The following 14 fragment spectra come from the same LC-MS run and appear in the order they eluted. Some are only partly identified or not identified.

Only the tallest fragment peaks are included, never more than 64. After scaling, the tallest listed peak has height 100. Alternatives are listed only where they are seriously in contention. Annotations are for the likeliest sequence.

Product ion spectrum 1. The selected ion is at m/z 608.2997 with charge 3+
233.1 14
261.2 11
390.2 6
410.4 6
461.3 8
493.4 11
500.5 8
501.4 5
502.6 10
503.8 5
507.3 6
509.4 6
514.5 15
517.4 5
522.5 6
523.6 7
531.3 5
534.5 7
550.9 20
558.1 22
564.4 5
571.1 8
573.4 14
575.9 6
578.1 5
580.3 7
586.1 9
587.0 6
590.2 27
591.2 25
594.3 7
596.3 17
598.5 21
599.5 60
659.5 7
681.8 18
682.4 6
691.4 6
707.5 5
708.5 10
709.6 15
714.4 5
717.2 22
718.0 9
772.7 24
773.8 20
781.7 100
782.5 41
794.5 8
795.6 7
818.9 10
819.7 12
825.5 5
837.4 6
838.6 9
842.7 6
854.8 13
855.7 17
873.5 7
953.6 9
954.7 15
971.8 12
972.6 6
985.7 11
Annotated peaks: 507.3 (y4), 594.3 (y5 +S), 709.6 (y6 +N[Deamidated]), 681.8 (y12(2+)), 781.7 (y14(2+) +EA), 855.7 (y15(2+) +F), 571.1 (y15(3+)), 261.2 (b2 +IF), 390.2 (b3 +E), 461.3 (b4 +A), 985.7 (b9), 493.4 (b9(2+)), 558.1 (b10(2+) +E), 691.4 (y6-H2O), 708.5 (y13-H2O(2+)), 233.1 (a2)
Possible sequences:
* IFEAPKDLAEN[Deamidated]SNVM[Oxidation]K, 90%
Elemental formula: C79H127N19O28S
Calculated monoisotopic mass: 1821.8819 Da

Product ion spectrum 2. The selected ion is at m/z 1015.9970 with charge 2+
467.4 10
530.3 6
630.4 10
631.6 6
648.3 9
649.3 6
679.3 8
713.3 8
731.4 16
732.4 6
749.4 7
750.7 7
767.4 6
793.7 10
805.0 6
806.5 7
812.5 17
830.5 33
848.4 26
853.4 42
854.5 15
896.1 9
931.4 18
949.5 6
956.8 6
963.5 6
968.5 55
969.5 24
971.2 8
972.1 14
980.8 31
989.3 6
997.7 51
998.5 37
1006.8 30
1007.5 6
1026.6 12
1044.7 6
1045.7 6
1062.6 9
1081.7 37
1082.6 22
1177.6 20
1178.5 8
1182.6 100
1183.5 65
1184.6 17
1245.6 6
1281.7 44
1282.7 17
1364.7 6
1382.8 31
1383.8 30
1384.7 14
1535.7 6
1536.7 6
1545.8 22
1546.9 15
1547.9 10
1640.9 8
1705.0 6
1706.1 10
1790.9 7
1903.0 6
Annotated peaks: 679.3 (y7), 853.4 (y9 +SS), 968.5 (y10 +D), 1081.7 (y11 +L), 1182.6 (y12 +T), 1281.7 (y13 +V), 1382.8 (y14 +T), 1545.8 (y15 +Y), 1790.9 (y18 +SGT), 896.1 (y18(2+)), 648.3 (b7), 848.4 (b9 +TV), 949.5 (b10 +T), 1062.6 (b11 +L), 1177.6 (b12 +D), 1640.9 (b17), 1364.7 (y14-H2O), 971.2 (y20-H2O(2+)), 467.4 (b6-H2O), 630.4 (b7-H2O), 731.4 (b8-H2O), 830.5 (b9-H2O), 1535.7 (b16-H2O), 931.4 (y19(2+) or b10-H2O), 1006.8 (precursor-H2O(2+)), 854.5 (y9 M+1), 969.5 (y10 M+1), 1082.6 (y11 M+1), 1178.5 (b12 M+1), 1183.5 (y12 M+1), 1282.7 (y13 M+1), 1383.8 (y14 M+1), 1536.7 (b16-H2O M+1), 1546.9 (y15 M+1)
Possible sequences:
* APASGTYTVTLDSSTTSVSGK via the M+1 peak, 99%
Elemental formula: C85H140N22O35
Calculated monoisotopic mass: 2028.9851 Da

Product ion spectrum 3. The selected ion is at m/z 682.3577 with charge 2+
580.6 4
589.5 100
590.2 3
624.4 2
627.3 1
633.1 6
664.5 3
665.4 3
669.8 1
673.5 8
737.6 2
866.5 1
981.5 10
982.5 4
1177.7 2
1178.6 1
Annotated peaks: 624.4 (y6), 737.6 (y7 +I), 866.5 (y8 +E), 981.5 (y9 +N[Deamidated]), 1177.7 (y11 +PV), 589.5 (y11(2+)), 633.1 (y12(2+) +S), 627.3 (b6), 580.6 (y11-H2O(2+)), 673.5 (precursor-H2O(2+)), 982.5 (y9 M+1), 1178.6 (y11 M+1)
Possible sequences:
* VSPVN[Deamidated]EIFTGTAK, 98%
Elemental formula: C61H98N14O21
Calculated monoisotopic mass: 1362.7031 Da

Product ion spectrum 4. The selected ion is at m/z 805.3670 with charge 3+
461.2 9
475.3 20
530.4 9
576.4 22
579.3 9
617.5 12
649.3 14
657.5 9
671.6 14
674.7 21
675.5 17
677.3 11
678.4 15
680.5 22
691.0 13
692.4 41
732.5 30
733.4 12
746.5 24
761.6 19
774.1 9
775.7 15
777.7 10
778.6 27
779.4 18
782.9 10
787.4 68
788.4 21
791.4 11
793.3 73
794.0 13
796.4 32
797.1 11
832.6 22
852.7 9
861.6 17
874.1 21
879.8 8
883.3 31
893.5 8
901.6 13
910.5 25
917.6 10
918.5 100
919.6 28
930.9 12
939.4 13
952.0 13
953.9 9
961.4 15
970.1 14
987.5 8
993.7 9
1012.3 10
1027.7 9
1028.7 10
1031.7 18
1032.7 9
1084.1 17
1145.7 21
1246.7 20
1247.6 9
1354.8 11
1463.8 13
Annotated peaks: 475.3 (y4), 576.4 (y5 +T), 677.3 (y6 +T), 778.6 (y7 +T), 530.4 (y10(2+) +PAL), 746.5 (y14(2+)), 796.4 (y15(2+) +T), 832.6 (y16(2+) +A), 883.3 (y17(2+) +T), 939.4 (y18(2+) +I), 649.3 (b6), 1354.8 (b13), 970.1 (b19(2+)), 732.5 (b7-H2O), 733.4 (b7-H2O M+1)
Possible sequences:
* AETAYITATDDSDPALTTTGQDR via the M+1 peak, 70%
* AETAYITATDDSDPALTTTGQ[Deamidated]DR, 5%
* another sequence or form, 25%

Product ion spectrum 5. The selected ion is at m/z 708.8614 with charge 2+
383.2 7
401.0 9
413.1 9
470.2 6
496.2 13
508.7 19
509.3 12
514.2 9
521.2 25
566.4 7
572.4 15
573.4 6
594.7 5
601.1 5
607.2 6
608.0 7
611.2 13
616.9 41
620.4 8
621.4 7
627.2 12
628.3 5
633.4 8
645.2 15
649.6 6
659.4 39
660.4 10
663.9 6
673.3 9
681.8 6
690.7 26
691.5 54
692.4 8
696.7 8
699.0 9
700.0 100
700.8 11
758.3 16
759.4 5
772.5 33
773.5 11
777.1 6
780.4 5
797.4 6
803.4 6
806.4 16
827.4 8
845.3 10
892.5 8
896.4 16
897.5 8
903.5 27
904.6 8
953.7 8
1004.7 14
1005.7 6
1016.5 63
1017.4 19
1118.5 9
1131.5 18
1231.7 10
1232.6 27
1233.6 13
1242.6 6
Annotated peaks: 521.2 (y5), 620.4 (y6 +V), 691.5 (y7 +A), 806.4 (y8 +D), 1016.5 (y10 +PL), 508.7 (y10(2+)), 1131.5 (y11 +D), 566.4 (y11(2+)), 1232.6 (y12 +T), 616.9 (y12(2+)), 401.0 (b4), 611.2 (b6 +PL), 797.4 (b8 +DA), 896.4 (b9 +V), 383.2 (b4-H2O), 780.4 (b8-NH3), 470.2 (a5), 1242.6 (a13), 673.3 (y7-H2O or y13(2+)), 700.0 (precursor-H2O(2+)), 692.4 (y7 M+1), 897.5 (b9 M+1), 1017.4 (y10 M+1), 1233.6 (y12 M+1)
Possible sequences:
* AITDPLDAVGN[Deamidated]TTK, 95%
Elemental formula: C60H101N15O24
Calculated monoisotopic mass: 1415.7144 Da

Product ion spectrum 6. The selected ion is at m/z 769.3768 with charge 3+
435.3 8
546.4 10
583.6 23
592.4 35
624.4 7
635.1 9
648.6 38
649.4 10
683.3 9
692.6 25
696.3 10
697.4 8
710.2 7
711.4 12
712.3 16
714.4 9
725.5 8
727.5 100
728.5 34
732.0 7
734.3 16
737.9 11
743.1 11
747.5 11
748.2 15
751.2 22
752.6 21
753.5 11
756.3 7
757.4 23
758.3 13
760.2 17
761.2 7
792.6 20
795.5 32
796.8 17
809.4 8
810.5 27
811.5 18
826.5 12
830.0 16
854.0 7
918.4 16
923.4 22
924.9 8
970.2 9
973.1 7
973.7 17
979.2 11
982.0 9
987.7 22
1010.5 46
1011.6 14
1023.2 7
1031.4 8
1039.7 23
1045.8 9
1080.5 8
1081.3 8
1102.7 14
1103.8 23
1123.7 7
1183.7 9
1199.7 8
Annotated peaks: 648.6 (y6), 795.5 (y7 +F), 923.4 (y8 +Q), 1010.5 (y9 +S), 1123.7 (y10 +I), 854.0 (y15(2+)), 918.4 (y16(2+) +K), 982.0 (y17(2+) +Q), 1039.7 (y18(2+) +N[Deamidated]), 714.4 (b6), 1183.7 (b10), 592.4 (b10(2+)), 692.6 (b12(2+) +IS), 756.3 (b13(2+) +Q), 830.0 (b14(2+) +F), 987.7 (b17(2+) +DSI), 1080.5 (b19(2+) +SV), 973.1 (y17-H2O(2+)), 649.4 (y6 M+1), 1011.6 (y9 M+1)
Possible sequences:
* DLN[Deamidated]QKNPNEEISQFDSISVK, 70%
* DLNQKN[Deamidated]PNEEISQFDSISVK, 25%

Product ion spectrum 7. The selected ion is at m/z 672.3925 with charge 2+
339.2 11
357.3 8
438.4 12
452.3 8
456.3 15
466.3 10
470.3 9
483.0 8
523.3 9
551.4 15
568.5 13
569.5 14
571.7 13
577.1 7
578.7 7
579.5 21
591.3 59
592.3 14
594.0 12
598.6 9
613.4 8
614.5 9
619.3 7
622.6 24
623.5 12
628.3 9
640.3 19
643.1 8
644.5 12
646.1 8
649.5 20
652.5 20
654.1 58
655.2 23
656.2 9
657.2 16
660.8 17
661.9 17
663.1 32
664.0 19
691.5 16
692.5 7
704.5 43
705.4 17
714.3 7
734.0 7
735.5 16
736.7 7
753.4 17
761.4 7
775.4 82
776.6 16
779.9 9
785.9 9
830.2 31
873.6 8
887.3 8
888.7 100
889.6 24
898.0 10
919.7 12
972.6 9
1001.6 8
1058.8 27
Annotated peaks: 591.3 (y5), 704.5 (y6 +L), 775.4 (y7 +A), 888.7 (y8 +I), 1001.6 (y9 +I), 579.5 (y11(2+) +VG), 456.3 (b5), 569.5 (b6 +I), 640.3 (b7 +A), 753.4 (b8 +L), 551.4 (b6-H2O), 735.5 (b8-H2O), 663.1 (precursor-H2O(2+)), 592.3 (y5 M+1), 705.4 (y6 M+1), 776.6 (y7 M+1), 889.6 (y8 M+1)
Possible sequences:
* VSVGIIALN[Deamidated]DTLK, 90%
Elemental formula: C60H106N14O20
Calculated monoisotopic mass: 1342.7708 Da

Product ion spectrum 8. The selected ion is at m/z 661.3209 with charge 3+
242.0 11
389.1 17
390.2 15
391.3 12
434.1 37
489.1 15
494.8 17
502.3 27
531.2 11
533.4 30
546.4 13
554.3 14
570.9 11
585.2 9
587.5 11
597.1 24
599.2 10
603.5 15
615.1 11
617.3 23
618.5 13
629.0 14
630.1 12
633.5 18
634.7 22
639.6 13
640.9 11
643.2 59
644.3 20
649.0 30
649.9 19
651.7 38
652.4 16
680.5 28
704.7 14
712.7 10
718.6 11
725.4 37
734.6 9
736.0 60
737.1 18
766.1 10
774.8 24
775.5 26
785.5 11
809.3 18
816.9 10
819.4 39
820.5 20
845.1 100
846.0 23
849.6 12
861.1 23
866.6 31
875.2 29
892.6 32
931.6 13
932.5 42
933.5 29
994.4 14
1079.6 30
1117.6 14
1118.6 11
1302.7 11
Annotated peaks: 533.4 (y5), 680.5 (y6 +F), 809.3 (y7 +E), 866.6 (y8 +G), 994.4 (y9 +Q), 554.3 (y10(2+) +L), 892.6 (y16(2+)), 494.8 (b9(2+)), 587.5 (b11(2+) +QG), 1302.7 (b12 +E), 651.7 (b12(2+)), 725.4 (b13(2+) +F), 861.1 (b16(2+) +VN[Deamidated]G), 643.2 (b12-H2O(2+)), 766.1 (b14-H2O(2+)), 434.1 (y4 or y8(2+))
Possible sequences:
* VVTMSEDILQGEFVN[Deamidated]GSR, 85%
* another sequence or form, 15%
Elemental formula: C84H136N22O31S
Calculated monoisotopic mass: 1980.9463 Da

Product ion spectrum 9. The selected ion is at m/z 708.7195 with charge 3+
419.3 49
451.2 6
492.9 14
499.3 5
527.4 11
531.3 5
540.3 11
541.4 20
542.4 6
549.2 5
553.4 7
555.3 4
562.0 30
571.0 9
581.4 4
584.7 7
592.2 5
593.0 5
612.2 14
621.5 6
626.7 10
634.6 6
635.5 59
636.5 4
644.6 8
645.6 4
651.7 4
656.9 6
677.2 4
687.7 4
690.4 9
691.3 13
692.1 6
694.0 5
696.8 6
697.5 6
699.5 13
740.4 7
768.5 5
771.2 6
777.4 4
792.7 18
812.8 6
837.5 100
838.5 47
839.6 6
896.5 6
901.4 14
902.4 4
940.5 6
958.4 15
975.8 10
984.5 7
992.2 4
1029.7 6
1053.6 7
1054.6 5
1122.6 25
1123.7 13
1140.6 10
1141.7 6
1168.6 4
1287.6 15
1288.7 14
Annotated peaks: 541.4 (y5), 612.2 (y6 +A), 740.4 (y7 +Q), 837.5 (y8 +P), 419.3 (y8(2+)), 984.5 (y9 +F), 492.9 (y9(2+)), 593.0 (y11(2+) +LS), 499.3 (b5), 940.5 (b10), 1053.6 (b11 +L), 1140.6 (b12 +S), 571.0 (b12(2+)), 1287.6 (b13 +F), 792.7 (b16(2+) +PQA), 975.8 (b20(2+)), 581.4 (b6-NH3), 1122.6 (b12-H2O), 562.0 (b12-H2O(2+)), 635.5 (b13-H2O(2+)), 527.4 (b11(2+) or y10-H2O(2+)), 542.4 (y5 M+1), 838.5 (y8 M+1), 1054.6 (b11 M+1), 1123.7 (b12-H2O M+1), 1141.7 (b12 M+1), 1288.7 (b13 M+1)
Possible sequences:
* NN[Deamidated]GLVVSSPALSFPQAPVGIR, 75%
* N[Deamidated]NGLVVSSPALSFPQAPVGIR, 10%
* another sequence or form, 15%

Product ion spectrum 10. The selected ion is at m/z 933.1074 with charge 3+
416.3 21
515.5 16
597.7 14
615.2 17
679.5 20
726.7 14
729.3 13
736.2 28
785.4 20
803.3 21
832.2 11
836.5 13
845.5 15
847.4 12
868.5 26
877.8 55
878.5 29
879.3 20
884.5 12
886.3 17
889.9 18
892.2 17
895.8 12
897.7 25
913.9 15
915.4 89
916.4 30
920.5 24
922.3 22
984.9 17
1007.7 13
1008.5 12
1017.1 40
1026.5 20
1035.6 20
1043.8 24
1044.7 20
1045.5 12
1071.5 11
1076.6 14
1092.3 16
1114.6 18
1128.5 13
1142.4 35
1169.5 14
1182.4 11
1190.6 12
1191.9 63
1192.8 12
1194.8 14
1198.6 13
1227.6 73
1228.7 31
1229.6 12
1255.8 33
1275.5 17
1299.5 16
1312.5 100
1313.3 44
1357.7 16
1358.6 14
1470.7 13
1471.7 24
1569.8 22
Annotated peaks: 416.3 (y4), 515.5 (y5 +V), 729.3 (y7 +DV), 915.4 (y9 +GE), 1043.8 (y10 +Q), 1114.6 (y11 +A), 895.8 (y17(2+)), 845.5 (b9), 1357.7 (b13), 679.5 (b13(2+)), 1470.7 (b14 +L), 736.2 (b14(2+)), 1569.8 (b15 +V), 785.4 (b15(2+)), 877.8 (b17(2+) +NA), 1142.4 (b22(2+)), 1191.9 (b23(2+) +V), 1255.8 (b25(2+) +AG), 1312.5 (b26(2+) +I), 916.4 (y9 M+1), 1358.6 (b13 M+1)
Possible sequences:
* NPGN[Deamidated]GDAAFYGEYLVNAQGEDVVAGIR, 70%
* N[Deamidated]PGNGDAAFYGEYLVNAQGEDVVAGIR, 10%
* another sequence or form, 20%

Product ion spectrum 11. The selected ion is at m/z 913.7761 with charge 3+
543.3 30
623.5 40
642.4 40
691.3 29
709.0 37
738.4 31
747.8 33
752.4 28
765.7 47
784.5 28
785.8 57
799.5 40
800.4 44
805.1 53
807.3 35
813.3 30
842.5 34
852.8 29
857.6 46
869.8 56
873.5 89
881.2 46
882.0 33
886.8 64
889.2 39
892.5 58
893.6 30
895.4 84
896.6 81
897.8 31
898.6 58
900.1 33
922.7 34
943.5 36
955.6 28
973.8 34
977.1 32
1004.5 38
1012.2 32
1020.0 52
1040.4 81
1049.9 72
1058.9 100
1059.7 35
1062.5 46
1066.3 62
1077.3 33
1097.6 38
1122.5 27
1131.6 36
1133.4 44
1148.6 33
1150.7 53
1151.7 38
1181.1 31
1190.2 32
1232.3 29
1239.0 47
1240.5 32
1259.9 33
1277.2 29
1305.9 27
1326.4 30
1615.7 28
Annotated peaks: 623.5 (y5), 922.7 (y8 +DLA), 1150.7 (y10 +DL), 1049.9 (y20(2+)), 543.3 (b4), 642.4 (b5 +V), 873.5 (b8 +GSS), 852.8 (b16(2+)), 1190.2 (b22(2+)), 1240.5 (b23(2+) +T), 1151.7 (y10 M+1)
Possible sequences:
* NWNQVGSSNSN[Deamidated]ATDIDLDLAYVTLK, 35%
* NWNQVGSSN[Deamidated]SNATDIDLDLAYVTLK, 25%
* NWN[Deamidated]QVGSSNSNATDIDLDLAYVTLK, 5%
* N[Deamidated]WNQVGSSNSNATDIDLDLAYVTLK, 5%
* another sequence or form, 30%

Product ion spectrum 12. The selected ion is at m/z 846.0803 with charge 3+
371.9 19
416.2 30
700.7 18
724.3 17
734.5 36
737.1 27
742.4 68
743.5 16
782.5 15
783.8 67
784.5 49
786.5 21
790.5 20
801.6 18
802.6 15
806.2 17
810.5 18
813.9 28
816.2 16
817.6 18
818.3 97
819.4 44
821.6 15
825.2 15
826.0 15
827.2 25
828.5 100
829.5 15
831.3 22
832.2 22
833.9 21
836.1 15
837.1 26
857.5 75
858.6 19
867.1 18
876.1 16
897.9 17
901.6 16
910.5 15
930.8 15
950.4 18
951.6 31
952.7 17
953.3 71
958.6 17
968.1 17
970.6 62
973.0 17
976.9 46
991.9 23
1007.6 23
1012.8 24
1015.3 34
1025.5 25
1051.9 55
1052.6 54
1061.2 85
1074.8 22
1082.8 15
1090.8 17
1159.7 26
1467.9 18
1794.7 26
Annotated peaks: 416.2 (y4), 742.4 (y8), 371.9 (y8(2+)), 857.5 (y9 +D), 970.6 (y10 +L), 1074.8 (y21(2+)), 1159.7 (y23(2+) +AV), 1467.9 (b14), 734.5 (b14(2+)), 783.8 (b15(2+) +V), 897.9 (b17(2+) +LD), 1061.2 (b21(2+)), 724.3 (y8-H2O), 1007.6 (b10-H2O), 1051.9 (b21-H2O(2+)), 950.4 (y19(2+) or b9-H2O), 1025.5 (b10 or b20(2+)), 743.5 (y8 M+1), 858.6 (y9 M+1)
Possible sequences:
* SMAVTFAEMGLTDLVLDPGTAPN[Deamidated]GK, 85%
* another sequence or form, 15%
Elemental formula: C110H178N26O38S2
Calculated monoisotopic mass: 2535.2237 Da

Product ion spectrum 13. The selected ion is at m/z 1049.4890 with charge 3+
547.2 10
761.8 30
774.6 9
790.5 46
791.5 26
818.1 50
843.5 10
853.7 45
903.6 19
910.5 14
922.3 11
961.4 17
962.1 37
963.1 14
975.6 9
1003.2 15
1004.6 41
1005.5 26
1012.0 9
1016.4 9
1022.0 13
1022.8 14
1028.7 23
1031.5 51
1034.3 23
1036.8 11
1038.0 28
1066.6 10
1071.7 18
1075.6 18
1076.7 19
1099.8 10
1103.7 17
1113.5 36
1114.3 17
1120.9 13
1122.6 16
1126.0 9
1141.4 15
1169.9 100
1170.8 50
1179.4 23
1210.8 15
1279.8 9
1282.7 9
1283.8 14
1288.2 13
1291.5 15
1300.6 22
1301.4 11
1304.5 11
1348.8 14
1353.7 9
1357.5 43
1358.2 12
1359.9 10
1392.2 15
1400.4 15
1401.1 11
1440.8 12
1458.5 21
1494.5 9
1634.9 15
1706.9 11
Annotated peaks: 547.2 (y5), 790.5 (y7 +NE), 903.6 (y8 +L), 1004.6 (y9 +T), 1075.6 (y10 +A), 1353.7 (y12 +FM), 1440.8 (y13 +S), 761.8 (b15(2+)), 1706.9 (b17 +IA), 853.7 (b17(2+)), 1036.8 (b20(2+) +SFM), 1122.6 (b22(2+) +AT), 1179.4 (b23(2+) +L), 1300.6 (b25(2+) +NE), 1357.5 (b26(2+) +I), 1401.1 (b27(2+) +S), 1458.5 (b28(2+) +D), 962.1 (b19-H2O(2+)), 1113.5 (b22-H2O(2+)), 791.5 (y7 M+1), 1005.5 (y9 M+1)
Possible sequences:
* M[Oxidation]GPGIMN[Deamidated]TFTDTPAAIASFMATLNEISDGR, 50%
* MGPGIM[Oxidation]N[Deamidated]TFTDTPAAIASFMATLNEISDGR, 25%
* another sequence or form, 25%

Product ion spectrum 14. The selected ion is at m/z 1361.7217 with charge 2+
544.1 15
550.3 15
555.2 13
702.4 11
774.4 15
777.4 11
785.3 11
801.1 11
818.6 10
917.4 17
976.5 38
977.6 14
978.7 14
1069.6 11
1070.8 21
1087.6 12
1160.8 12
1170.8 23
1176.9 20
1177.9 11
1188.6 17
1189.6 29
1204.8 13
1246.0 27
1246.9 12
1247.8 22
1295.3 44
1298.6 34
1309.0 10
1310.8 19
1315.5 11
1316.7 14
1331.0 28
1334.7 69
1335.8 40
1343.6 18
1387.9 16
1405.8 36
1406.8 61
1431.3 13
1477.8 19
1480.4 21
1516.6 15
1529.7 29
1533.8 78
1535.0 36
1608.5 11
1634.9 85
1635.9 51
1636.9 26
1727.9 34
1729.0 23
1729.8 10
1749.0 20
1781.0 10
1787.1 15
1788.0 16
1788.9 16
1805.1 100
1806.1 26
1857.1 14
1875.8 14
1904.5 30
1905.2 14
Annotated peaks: 550.3 (y4), 976.5 (y8), 1247.8 (y11 +ATV), 1334.7 (y12 +S), 1405.8 (y13 +A), 1533.8 (y15 +GA), 1634.9 (y16 +T), 1805.1 (y18 +GL), 917.4 (b9), 1087.6 (b11 +GL), 1188.6 (b12 +T), 1316.7 (b14 +GA), 702.4 (b7-NH3), 1069.6 (b11-H2O), 1170.8 (b12-H2O), 1298.6 (b14-H2O), 1727.9 (b19-H2O), 977.6 (y8 M+1), 1335.8 (y12 M+1), 1535.0 (y15 M+1), 1635.9 (y16 M+1), 1729.0 (b19-H2O M+1), 1806.1 (y18 M+1)
Possible sequences:
* VNAASEFVVGLTGAASATVEALIQQFK via the M+1 peak, 65%
* VNAASEFVVGLTGAASATVEALIQ[Deamidated]QFK, 5%
* another sequence or form, 30%

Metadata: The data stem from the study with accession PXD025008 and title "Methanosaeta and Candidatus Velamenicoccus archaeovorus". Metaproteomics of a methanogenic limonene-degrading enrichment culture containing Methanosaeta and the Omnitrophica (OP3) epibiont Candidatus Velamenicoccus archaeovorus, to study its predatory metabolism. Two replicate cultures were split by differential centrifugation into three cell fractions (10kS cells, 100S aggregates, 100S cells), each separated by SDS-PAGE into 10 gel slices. Proteins were digested with trypsin. Fragmentation was carried out by CID, with LTQ Orbitrap Velos as the instrument. Fragment m/z values are accurate only to about 0.5.